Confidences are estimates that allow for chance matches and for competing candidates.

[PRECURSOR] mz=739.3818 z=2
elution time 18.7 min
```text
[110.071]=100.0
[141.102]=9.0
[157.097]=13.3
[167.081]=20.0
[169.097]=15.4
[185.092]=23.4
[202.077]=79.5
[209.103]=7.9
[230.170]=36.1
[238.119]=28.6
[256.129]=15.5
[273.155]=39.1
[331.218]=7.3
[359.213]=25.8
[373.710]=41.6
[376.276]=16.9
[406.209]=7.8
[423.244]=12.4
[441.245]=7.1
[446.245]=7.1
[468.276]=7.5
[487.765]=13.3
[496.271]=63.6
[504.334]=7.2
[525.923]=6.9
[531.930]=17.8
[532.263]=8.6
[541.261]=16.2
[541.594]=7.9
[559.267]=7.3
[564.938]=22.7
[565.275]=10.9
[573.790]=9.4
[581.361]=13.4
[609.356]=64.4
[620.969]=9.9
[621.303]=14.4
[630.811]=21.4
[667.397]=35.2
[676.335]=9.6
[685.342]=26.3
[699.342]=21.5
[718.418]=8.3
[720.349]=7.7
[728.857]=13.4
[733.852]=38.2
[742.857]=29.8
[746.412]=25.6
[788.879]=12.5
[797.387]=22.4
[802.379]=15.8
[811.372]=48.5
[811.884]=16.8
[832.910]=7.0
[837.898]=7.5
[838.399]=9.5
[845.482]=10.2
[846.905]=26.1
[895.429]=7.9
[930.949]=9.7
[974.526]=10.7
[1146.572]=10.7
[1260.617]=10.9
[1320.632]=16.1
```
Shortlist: {"[+229.1629]-ESYSN[+0.9840]YQK[+229.1629]": "60%"}
Measured neutral mass: 1476.749 Da
Assignments:
whole tag 230.170
a(1) 331.218
b(1) 359.213
y(1) 376.276
b(2) 446.245
y(2) 504.334
y(3) 667.397
b(5) 811.372

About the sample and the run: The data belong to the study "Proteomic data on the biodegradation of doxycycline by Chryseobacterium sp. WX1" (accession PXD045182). Source species: Chryseobacterium sp. P567. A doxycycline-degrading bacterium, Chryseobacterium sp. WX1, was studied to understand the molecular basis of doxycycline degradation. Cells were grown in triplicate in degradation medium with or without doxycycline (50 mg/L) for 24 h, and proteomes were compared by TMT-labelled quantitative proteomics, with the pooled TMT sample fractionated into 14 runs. enzyme=trypsin. Instrument = Orbitrap Exploris 480; fragmentation = HCD.